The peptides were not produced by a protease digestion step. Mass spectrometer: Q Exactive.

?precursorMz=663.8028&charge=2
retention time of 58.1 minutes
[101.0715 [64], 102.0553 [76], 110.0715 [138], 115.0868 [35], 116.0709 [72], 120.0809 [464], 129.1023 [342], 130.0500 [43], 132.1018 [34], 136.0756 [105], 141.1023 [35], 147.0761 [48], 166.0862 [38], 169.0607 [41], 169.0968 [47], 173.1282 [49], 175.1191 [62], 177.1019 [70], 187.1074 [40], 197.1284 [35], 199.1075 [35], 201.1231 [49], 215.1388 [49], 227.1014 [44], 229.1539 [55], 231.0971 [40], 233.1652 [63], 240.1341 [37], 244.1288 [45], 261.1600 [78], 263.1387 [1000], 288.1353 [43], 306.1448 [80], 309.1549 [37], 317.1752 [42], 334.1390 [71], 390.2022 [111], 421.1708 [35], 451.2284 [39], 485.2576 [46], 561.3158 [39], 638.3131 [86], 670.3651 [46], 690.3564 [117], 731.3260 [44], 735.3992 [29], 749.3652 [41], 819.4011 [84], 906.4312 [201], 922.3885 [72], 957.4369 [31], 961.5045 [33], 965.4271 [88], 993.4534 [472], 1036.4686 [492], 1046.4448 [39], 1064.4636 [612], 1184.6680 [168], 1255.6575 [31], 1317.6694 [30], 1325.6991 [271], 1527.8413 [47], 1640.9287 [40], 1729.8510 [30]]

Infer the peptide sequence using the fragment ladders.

The neutral mass calculated from the precursor m/z 663.8028 and charge 2+ is 1325.591 Da.

Starting from water plus a proton (19.018), the y series reads from the C-terminus:
y1 166.0862: +147.0684 = F
y2 263.1387: +97.0525 = P
y 561.3158: +298.1771 = a stretch of undetermined residues
y 690.3564: +129.0406 = E
y 819.4011: +129.0447 = E
y 906.4312: +87.0301 = S
Difference between MH+ and the last y ion: 420.17 = a stretch of undetermined residues

b ladder as read from the N-terminus, with a proton (1.007) as the base:
b1 130.0500: +129.0427 = a mass that would fit E
b3 334.1390: +204.0890 = a gap that fits F + G (order open)
b4 421.1708: +87.0318 = S
b 922.3885: +501.2177 = a stretch of undetermined residues
b 1064.4636: +142.0751 = a mass that would fit A + A
Taking water and the last b ion from MH+ leaves 244.12 = a gap that fits F + P, or L/I + M (order open)

b 922.3885 plus y 561.3158 differs from the neutral mass plus two protons by 156.10 = R

Partial sequence: <gap 129.0427><gap 204.0890>SSEER<gap 142.0751>PF.

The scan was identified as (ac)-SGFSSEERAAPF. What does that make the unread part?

(ac)-S weighs 129.043, for the gap of 129.0427.
GF weighs 204.090, for the gap of 204.0890.
AA weighs 142.074, for the gap of 142.0751.
Peptide mass: 1325.589 Da (calculated).

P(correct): 0.99
Fragment annotation: {"a1+": 102.0553, "immonium F": 120.0809, "b1+": 130.0500, "int AP-CO": 141.1023, "y1+": 166.0862, "b2-H2O+": 169.0607, "int AP": 169.0968, "int AAP": 240.1341, "y2+": 263.1387, "a3+": 306.1448, "b3+": 334.1390, "b4+": 421.1708, "y5+": 561.3158, "y6+": 690.3564, "y7+": 819.4011, "y8+": 906.4312, "b8+": 922.3885, "a10+": 1036.4686, "b10-H2O+": 1046.4448, "b10+": 1064.4636}